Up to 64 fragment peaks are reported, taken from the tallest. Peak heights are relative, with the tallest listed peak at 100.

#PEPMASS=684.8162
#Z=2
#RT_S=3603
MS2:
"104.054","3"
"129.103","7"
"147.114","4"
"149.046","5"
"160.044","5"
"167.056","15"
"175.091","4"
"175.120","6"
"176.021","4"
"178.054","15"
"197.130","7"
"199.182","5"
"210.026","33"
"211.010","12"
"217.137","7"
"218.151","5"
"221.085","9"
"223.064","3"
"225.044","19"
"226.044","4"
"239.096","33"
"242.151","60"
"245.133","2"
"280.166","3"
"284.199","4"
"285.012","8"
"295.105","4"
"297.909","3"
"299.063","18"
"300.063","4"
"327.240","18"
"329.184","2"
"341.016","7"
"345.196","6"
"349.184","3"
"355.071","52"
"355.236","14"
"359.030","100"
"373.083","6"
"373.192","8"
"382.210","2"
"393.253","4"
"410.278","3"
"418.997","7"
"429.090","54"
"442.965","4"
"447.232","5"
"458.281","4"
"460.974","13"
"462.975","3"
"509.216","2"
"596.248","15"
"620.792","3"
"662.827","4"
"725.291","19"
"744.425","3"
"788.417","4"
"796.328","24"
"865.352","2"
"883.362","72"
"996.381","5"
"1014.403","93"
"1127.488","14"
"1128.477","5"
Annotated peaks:
175.120 y1 +R
349.184 y3 +SS
509.216 y4 +C[+57.0215]
596.248 y5 +S
725.291 y6 +E
796.328 y7 +A
883.362 y8 +S
1014.403 y9 +M
1127.488 y10 +I
620.792 y11++ +L
242.151 b3 +AGL
355.236 b4 +I
865.352 y8-H2O
327.240 a4
284.199 GLI internal
104.054 imm. M
Leading candidate: AGLIMSAESC[+57.0215]SSR 0.99
Calculated mass: 1367.6173 Da
Intensity explained: 39%
Backbone bonds with an ion: 10 of 12
Stretches of unproven order: A1-G2

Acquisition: Peptides were generated by digestion with trypsin. The peptides were measured on Q Exactive.